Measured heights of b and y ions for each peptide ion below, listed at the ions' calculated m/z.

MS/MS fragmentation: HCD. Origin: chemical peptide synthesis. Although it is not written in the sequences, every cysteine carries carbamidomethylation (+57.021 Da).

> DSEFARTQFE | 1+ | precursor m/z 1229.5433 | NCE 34
148.060 <20> "y1"
203.066 <30> "b2"
295.129 <60> "y2"
332.109 <200> "b3"
423.187 <30> "y3"
479.177 <140> "b4"
524.235 <40> "y4"
550.214 <110> "b5"
680.336 <70> "y5"
706.315 <220> "b6"
751.373 <60> "y6"
807.363 <60> "b7"
898.442 <310> "y7"
935.422 <60> "b8"
1027.484 <30> "y8"
1082.490 <110> "b9"
1114.516 <1000> "y9"

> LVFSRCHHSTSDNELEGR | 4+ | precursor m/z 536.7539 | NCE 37
175.119 <160> "y1"
213.160 <110> "b2"
232.140 <520> "y2"
237.637 <30> "y4 2+"
361.183 <1000> "y3"
474.267 <550> "y4"
519.259 <100> "b8 2+"
562.775 <100> "b9 2+"
595.278 <30> "b15 3+"
603.310 <70> "y5"
613.298 <40> "b10 2+"
714.328 <250> "b12 2+"
717.353 <20> "y6"
771.349 <280> "b13 2+"
835.871 <80> "b14 2+"
900.451 <220> "b7"
1037.510 <80> "b8"

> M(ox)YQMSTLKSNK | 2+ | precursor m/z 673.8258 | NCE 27
311.106 <1000> "b2"
348.188 <250> "y3"
439.165 <1000> "b3"
600.308 <250> "y10 2+"
600.773 <250> "b10 2+"
777.446 <500> "y7"
908.487 <1000> "y8"
1036.546 <500> "y9"

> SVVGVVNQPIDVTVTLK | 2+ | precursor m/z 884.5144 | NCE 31
147.113 <100> "y1"
187.108 <290> "b2"
260.197 <70> "y2"
286.176 <170> "b3"
343.198 <360> "b4"
361.245 <140> "y3"
442.266 <250> "b5"
460.313 <50> "y4"
561.361 <150> "y5"
655.377 <70> "b7"
660.429 <90> "y6"
775.456 <100> "y7"
985.593 <1000> "y9"
1113.651 <70> "y10"
1227.694 <470> "y11"
1326.763 <420> "y12"
1482.853 <110> "y14"

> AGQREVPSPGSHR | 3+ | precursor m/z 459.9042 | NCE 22
175.119 <18> "y1"
277.146 <1000> "y5 2+"
321.172 <193> "b6 2+"
369.188 <649> "y7 2+"
369.698 <438> "b7 2+"
399.210 <88> "y3"
413.214 <438> "b8 2+"
418.722 <35> "y8 2+"
456.231 <193> "y4"
461.741 <35> "b9 2+"
490.251 <18> "b10 2+"
542.268 <88> "b5"
553.284 <930> "y5"
625.323 <18> "y11 2+"
640.316 <211> "y6"
641.337 <825> "b6"
653.834 <35> "y12 2+"
737.369 <368> "y7"
825.421 <456> "b8"

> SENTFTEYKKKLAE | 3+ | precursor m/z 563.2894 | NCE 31
148.060 <100> "y1"
217.082 <460> "b2"
219.098 <50> "y2"
331.125 <30> "b3"
332.182 <20> "y3"
432.173 <20> "b4"
440.269 <50> "y7 2+"
460.277 <30> "y4"
504.790 <20> "y8 2+"
555.314 <160> "y9 2+"
588.372 <50> "y5"
628.848 <260> "y10 2+"
679.372 <250> "y11 2+"
716.466 <30> "y6"
736.393 <1000> "y12 2+"
800.914 <60> "y13 2+"
879.530 <40> "y7"
1008.572 <30> "y8"
1109.620 <40> "y9"
1256.688 <10> "y10"

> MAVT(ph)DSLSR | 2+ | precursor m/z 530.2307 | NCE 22
175.119 <280> "y1"
203.085 <960> "b2"
262.151 <230> "y2"
302.153 <450> "b3"
375.235 <140> "y3"
429.192 <940> "y7 2+"
462.267 <350> "y4"
464.710 <450> "y8 2+"
577.294 <360> "y5"
598.194 <270> "b5"
758.308 <600> "y6"
857.376 <1000> "y7"
928.414 <480> "y8"

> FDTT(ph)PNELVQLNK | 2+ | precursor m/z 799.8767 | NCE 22
147.113 <120> "y1"
261.156 <250> "y2"
263.103 <130> "b2"
374.240 <280> "y3"
502.298 <550> "y4"
545.164 <160> "b4"
668.829 <360> "y11 2+"
714.451 <170> "y6"
1054.589 <1000> "y9"
1097.455 <250> "b9"
1225.514 <150> "b10"

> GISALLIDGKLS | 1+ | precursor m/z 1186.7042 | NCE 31
258.145 <60> "b3"
329.182 <370> "b4"
347.229 <60> "y3"
404.250 <220> "y4"
442.266 <1000> "b5"
519.277 <230> "y5"
555.350 <830> "b6"
632.361 <200> "y6"
668.434 <190> "b7"
745.445 <180> "y7"
783.461 <90> "b8"
840.483 <70> "b9"
858.529 <60> "y8"
968.578 <110> "b10"
1016.599 <50> "y10"
1081.662 <600> "b11"

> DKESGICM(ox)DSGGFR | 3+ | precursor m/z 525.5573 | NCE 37
175.119 <200> "y1"
244.129 <130> "b2"
262.135 <10> "y5 2+"
322.187 <50> "y2"
373.172 <180> "b3"
379.209 <170> "y3"
393.166 <20> "y7 2+"
395.674 <90> "b7 2+"
436.230 <760> "y4"
460.204 <70> "b4"
473.181 <130> "y8 2+"
517.225 <290> "b5"
523.262 <1000> "y5"
630.309 <300> "b6"
638.289 <830> "y6"
785.325 <150> "y7"
790.340 <100> "b7"
945.355 <50> "y8"

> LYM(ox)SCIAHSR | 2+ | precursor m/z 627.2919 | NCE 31
175.119 <80> "y1"
262.151 <240> "y2"
277.155 <290> "b2"
372.185 <20> "y6 2+"
399.210 <310> "y3"
415.701 <60> "y7 2+"
424.190 <140> "b3"
470.247 <450> "y4"
489.218 <610> "y8 2+"
511.222 <30> "b4"
570.750 <540> "y9 2+"
583.331 <260> "y5"
671.253 <30> "b5"
743.362 <290> "y6"
830.394 <1000> "y7"
855.374 <10> "b7"
977.429 <510> "y8"
992.433 <40> "b8"
1079.465 <10> "b9"
1140.492 <50> "y9"

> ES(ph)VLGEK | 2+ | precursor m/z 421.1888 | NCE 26
147.113 <130> "y1"
276.155 <50> "y2"
297.048 <20> "b2"
333.177 <1000> "y3"
396.117 <10> "b3"
446.261 <620> "y4"
545.329 <60> "y5"
712.328 <30> "y6"